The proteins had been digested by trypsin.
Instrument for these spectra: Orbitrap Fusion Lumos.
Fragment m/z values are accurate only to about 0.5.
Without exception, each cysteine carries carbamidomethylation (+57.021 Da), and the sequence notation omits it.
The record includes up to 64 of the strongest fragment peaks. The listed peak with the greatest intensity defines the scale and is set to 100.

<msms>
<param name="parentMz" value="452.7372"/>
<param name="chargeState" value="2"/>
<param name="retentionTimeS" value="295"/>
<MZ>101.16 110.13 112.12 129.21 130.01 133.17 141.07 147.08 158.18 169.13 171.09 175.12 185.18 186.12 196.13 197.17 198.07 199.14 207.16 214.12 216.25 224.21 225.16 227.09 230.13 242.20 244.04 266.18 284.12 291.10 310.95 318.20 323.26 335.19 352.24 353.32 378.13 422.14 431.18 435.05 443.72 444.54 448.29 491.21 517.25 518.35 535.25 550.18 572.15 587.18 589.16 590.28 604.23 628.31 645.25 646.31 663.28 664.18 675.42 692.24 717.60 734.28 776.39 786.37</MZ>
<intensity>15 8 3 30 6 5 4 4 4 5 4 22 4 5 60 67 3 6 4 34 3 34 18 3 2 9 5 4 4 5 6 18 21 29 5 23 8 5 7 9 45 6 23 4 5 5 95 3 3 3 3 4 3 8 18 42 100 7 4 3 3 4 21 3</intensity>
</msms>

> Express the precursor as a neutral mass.
903.460 Da; that is (m/z − 1.00728) times 2.

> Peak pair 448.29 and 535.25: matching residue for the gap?
The gap is 86.96, which matches serine (S), residue mass 87.03.

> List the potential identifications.
QLQSLCR
How sure: 0.99

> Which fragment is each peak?
a1 101.16
y1-17 158.18
y1 175.12
a2 214.12
b2-18 224.21
b2 242.20
y2-17 318.20
y5-18(2+) 323.26
y2 335.19
b3-18 352.24
b3-17 353.32
y3-17 431.18
precursor-18(2+) 443.72
y3 448.29
y4-18 517.25
y4 535.25
y5-18 645.25
y5-17 646.31
y5 663.28
y5 13C 664.18
y6 776.39

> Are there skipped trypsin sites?
Zero missed sites.

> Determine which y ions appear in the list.
y1, y2, y3, y4, y5 and y6.